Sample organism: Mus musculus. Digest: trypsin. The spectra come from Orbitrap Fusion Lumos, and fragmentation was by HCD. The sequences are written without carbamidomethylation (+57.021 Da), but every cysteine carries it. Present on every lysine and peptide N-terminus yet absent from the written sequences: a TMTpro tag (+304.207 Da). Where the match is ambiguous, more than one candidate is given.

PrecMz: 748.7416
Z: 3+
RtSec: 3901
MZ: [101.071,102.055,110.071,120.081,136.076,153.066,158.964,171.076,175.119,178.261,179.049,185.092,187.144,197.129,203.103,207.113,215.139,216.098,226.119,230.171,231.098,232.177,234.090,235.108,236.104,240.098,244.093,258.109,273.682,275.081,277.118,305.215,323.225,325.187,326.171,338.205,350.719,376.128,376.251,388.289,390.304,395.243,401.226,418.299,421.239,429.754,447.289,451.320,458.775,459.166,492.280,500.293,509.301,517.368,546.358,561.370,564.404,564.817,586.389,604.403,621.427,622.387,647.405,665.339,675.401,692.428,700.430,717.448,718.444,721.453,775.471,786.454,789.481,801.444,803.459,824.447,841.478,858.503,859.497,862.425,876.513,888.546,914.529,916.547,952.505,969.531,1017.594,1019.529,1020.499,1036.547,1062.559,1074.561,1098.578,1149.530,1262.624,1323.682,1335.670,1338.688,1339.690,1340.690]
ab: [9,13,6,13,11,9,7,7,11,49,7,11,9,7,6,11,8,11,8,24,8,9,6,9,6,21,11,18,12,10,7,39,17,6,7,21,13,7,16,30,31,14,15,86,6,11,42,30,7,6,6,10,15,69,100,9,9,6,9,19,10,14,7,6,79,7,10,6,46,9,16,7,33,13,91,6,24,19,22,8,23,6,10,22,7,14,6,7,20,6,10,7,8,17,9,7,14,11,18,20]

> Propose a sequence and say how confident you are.
AAVEQLTEEQKNEF
Posterior probability: 99%

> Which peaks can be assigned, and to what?
841.48	y4
421.24	y4^2+
969.53	y5
1098.58	y6
376.25	b1
447.29	b2
546.36	b3
675.40	b4
803.46	b5
916.55	b6
1017.59	b7
277.12	y2-18
824.45	y4-17
952.51	y5-17
647.41	a4
888.55	a6
101.07	Imm-Q
102.06	Imm-E
120.08	Imm-F
305.22	whole tag

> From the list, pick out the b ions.
b1, b2, b3, b4, b5, b6 and b7.

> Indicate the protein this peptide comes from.
Troponin C, slow skeletal and cardiac muscles (Tnnc1, P19123), residues 7 to 20.

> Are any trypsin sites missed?
n = 1; after K11.